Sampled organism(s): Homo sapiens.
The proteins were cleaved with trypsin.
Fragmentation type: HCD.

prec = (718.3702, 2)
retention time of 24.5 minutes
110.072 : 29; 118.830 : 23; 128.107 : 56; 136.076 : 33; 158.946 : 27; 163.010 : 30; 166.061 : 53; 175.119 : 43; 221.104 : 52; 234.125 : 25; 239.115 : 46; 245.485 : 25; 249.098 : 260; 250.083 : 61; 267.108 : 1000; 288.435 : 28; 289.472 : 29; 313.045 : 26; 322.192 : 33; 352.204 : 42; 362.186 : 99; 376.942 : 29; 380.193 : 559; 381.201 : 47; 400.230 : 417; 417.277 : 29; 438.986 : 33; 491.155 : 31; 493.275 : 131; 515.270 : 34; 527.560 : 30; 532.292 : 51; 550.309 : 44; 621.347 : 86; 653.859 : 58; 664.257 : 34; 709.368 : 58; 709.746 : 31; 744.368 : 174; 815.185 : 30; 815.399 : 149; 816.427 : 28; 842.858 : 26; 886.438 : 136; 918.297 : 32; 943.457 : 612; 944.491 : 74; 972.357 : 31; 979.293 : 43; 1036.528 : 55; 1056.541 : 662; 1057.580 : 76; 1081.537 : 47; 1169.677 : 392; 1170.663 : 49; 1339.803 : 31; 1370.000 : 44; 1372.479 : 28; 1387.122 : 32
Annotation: 110.072: immonium H | 175.119: y1 | 239.115: a2 | 249.098: b2-H2O | 267.108: b2 | 362.186: b3-H2O | 380.193: b3 | 400.230: y3 | 493.275: b4 | 532.292: b5-H2O | 709.368: precursor-H2O++ | 744.368: y7 | 815.399: y8 | 886.438: y9 | 943.457: y10 | 1056.541: y11
Candidate peptides:
1. EHILGAAGATDPQR | secure, 99%
Molecular formula: C60H98N20O21; Calculated mass: 1434.7215 Da; Share of listed intensity explained: 68%; Neutral mass: 1434.726 Da